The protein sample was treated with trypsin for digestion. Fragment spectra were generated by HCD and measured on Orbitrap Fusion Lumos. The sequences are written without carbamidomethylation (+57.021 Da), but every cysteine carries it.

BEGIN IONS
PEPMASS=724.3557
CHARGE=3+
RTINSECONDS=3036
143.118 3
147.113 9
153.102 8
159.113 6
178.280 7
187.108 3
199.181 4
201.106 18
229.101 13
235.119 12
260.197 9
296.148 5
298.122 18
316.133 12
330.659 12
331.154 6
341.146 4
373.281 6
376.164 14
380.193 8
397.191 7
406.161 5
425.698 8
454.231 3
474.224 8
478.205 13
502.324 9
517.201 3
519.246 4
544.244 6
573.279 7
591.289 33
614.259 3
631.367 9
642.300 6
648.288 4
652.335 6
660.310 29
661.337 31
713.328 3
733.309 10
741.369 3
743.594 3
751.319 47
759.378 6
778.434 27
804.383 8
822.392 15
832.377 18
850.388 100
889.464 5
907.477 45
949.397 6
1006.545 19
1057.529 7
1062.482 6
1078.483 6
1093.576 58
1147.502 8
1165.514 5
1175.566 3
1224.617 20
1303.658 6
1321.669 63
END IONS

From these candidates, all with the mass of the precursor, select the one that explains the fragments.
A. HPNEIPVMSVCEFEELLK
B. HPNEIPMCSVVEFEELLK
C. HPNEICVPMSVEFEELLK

C
b and y ions that find a matching peak: 11 for A, 13 for B and 23 for C.

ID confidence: high
Peak identities: y(1) = 147.113; int SV-CO = 159.113; int SV = 187.108; int PM-CO = 201.106; int PM = 229.101; b(2) = 235.119; y(2) = 260.197; b(5) 2+ = 296.148; int PMS-H2O = 298.122; int PMS = 316.133; b(3)-H2O = 331.154; int PNE = 341.146; y(3) = 373.281; b(6) 2+ = 376.164; int EFE = 406.161; b(7) 2+ = 425.698; int PNEI = 454.231; b(8) 2+ = 474.224; b(4) = 478.205; y(4) = 502.324; int FEEL = 519.246; int PMSVE = 544.244; b(5)-H2O = 573.279; b(5) = 591.289; int PNEIC = 614.259; y(5) = 631.367; y(11)-H2O 2+ = 652.335; y(11) 2+ = 661.337; int PNEICV = 713.328; b(6)-H2O = 733.309; b(6) = 751.319; y(6) = 778.434; a(7) = 822.392; b(7)-H2O = 832.377; b(7) = 850.388; y(7)-H2O = 889.464; y(7) = 907.477; y(8) = 1006.545; b(9) = 1078.483; y(9) = 1093.576; b(10)-H2O = 1147.502; b(10) = 1165.514; y(10) = 1224.617; y(11)-H2O = 1303.658; y(11) = 1321.669